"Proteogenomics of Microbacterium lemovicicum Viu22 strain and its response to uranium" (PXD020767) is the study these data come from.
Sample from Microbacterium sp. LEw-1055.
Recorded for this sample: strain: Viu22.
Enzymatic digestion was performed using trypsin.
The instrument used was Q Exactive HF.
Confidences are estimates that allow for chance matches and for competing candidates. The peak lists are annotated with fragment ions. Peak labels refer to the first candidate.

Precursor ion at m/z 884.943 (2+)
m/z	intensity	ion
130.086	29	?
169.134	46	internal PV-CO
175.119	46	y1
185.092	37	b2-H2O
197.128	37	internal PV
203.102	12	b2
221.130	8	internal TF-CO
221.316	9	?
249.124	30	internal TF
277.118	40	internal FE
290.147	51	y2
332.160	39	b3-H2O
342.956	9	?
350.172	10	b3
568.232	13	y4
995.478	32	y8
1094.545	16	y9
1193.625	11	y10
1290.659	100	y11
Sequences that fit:
1. TTFEPVVSNLLYDDR [high]
Chemical formula: C79H121N19O27 | Calculated mass: 1767.8679 Da | Bonds covered: 9 of 14 | Precursor neutral mass: 1767.871 Da | Residues whose order the peaks leave open: S8-L11, Y12-D13